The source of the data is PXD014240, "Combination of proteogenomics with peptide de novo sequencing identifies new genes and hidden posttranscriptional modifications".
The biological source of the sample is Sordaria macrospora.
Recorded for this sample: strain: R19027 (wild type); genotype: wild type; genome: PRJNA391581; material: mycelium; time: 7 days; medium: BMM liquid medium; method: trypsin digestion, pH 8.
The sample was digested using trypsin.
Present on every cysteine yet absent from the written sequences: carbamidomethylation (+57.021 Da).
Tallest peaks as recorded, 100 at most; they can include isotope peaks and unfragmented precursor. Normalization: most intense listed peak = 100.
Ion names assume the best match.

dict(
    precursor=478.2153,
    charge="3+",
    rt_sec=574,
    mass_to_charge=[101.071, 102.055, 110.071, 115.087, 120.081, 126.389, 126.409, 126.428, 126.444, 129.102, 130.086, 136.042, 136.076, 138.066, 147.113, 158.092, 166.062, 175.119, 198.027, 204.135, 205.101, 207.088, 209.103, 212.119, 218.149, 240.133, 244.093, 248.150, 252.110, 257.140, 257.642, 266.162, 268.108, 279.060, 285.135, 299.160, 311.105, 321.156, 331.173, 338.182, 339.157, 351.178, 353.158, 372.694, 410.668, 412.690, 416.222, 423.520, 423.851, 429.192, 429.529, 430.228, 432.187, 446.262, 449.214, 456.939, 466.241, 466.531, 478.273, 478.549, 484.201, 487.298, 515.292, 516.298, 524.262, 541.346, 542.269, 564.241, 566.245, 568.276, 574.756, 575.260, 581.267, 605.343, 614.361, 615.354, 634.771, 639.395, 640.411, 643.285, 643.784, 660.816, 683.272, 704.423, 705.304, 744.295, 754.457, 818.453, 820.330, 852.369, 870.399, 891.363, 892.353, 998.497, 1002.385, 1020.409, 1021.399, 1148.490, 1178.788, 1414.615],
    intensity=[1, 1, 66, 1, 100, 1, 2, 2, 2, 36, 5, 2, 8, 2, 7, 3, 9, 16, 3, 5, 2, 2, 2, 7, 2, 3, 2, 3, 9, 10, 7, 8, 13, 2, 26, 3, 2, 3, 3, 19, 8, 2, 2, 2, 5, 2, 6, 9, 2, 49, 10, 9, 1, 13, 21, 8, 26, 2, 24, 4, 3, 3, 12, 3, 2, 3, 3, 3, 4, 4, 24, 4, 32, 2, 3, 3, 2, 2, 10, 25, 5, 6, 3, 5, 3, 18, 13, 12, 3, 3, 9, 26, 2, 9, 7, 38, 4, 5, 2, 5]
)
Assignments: 175.119 is y1; 338.182 is y2; 466.241 is y3; 581.267 is y4; 744.295 is y5; 891.363 is y6; 1020.409 is y7; 1148.490 is y8; 574.756 is y8^2; 643.285 is y9^2; 429.192 is y9^3; 285.135 is b2; 542.269 is b4; 852.369 is b6; 484.201 is b7^2; 158.092 is y1-NH3; 321.156 is y2-NH3; 449.214 is y3-NH3; 564.241 is y4-NH3; 566.245 is y8-NH3^2; 634.771 is y9-NH3^2; 524.262 is b4-H2O; 257.140 is a2; 244.093 is internal-DQ; 266.162 is internal-HK; 311.105 is internal-FM[Dioxidation]; 101.071 is imm. Q; 102.055 is imm. E; 110.071 is imm. H; 120.081 is imm. F; 136.076 is imm. Y; 429.529 is y9^3 M+1; 575.260 is y8^2 M+1; 643.784 is y9^2 M+1
Peptide: FHKEFM[Dioxidation]DQYR (strong, 90%)
Mods: dioxidation on M6
Elemental formula: C64H89N17O19S
Monoisotopic mass: 1431.6241 Da
Mass error: -0.0 ppm
Intensity explained: 61%
Backbone bonds with an ion: 9 of 9
Source protein: Glutamate pyruvate transaminase (SMACR_06144, A0A8S8ZJI5)
Protein positions: 477-486
Observed mass: 1431.624 Da
Residues the ladder does not order: none